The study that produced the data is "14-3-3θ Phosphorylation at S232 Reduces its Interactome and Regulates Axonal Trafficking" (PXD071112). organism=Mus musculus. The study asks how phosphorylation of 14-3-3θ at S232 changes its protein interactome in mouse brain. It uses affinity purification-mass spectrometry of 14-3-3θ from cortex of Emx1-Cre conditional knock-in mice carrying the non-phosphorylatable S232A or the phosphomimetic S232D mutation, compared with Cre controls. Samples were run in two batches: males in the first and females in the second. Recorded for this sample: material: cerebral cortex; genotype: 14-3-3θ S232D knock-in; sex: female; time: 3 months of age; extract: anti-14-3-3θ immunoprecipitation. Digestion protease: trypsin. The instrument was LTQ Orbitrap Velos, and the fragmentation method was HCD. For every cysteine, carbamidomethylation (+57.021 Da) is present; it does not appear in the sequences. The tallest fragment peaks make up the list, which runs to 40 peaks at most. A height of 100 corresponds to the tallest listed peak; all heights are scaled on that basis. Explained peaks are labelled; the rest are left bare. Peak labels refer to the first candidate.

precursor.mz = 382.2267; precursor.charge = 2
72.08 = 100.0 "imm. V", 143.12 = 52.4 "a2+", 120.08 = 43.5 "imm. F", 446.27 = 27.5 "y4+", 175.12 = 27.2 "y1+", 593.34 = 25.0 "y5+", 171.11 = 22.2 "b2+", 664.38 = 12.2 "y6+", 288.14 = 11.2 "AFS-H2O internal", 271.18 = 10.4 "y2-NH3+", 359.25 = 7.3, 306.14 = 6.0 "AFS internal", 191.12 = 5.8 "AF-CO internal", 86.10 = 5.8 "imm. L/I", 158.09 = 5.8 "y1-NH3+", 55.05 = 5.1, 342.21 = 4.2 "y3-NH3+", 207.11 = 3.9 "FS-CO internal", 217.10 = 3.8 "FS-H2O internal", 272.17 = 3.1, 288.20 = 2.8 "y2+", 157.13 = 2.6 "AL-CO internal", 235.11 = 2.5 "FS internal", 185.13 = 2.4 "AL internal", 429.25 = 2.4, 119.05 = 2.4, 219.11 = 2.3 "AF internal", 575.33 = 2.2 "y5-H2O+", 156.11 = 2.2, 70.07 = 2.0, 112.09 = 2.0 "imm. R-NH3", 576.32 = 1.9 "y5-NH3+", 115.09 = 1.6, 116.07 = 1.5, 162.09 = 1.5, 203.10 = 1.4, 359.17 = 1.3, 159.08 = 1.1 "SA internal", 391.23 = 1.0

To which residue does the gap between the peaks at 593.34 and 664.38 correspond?
Here the gap is 71.04, a match for alanine (A) with its residue mass of 71.04.

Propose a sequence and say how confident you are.
VAFSALR
Confidence: high
Alternative assignments: -

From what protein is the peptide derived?
Complement C1q subcomponent subunit B (C1qb, P14106), residues 120 to 126 (other genes whose proteins hold it: 2).

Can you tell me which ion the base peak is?
Assignment for m/z 72.08: imm. V, i.e. the immonium ion of valine.